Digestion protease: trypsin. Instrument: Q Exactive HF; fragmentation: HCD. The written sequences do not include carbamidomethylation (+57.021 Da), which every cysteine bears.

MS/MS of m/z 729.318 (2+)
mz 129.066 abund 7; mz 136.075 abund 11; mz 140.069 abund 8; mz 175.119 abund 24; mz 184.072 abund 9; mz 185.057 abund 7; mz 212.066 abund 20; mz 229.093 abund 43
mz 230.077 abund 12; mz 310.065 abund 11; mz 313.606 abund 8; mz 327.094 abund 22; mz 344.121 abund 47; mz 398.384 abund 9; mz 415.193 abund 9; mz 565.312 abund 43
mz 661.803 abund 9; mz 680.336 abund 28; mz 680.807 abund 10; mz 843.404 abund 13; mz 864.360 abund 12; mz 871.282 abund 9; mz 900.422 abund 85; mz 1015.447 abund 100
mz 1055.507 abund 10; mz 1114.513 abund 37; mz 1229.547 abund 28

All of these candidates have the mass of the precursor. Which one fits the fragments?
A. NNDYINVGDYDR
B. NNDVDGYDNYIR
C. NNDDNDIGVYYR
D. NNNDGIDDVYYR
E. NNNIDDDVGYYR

NNDVDGYDNYIR, option B. Per candidate, the matched b and y ions number 5 for A, 10 for B, 5 for C, 3 for D and 3 for E.

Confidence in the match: 99%
Annotated peaks: y(1) 175.119, y(4) 565.312, y(5) 680.336, y(6) 843.404, y(7) 900.422, y(8) 1015.447, y(9) 1114.513, y(10) 1229.547, b(2) 229.093, b(3) 344.121, b(2)-17 212.066, b(3)-17 327.094, internal ND 230.077, immonium Y 136.075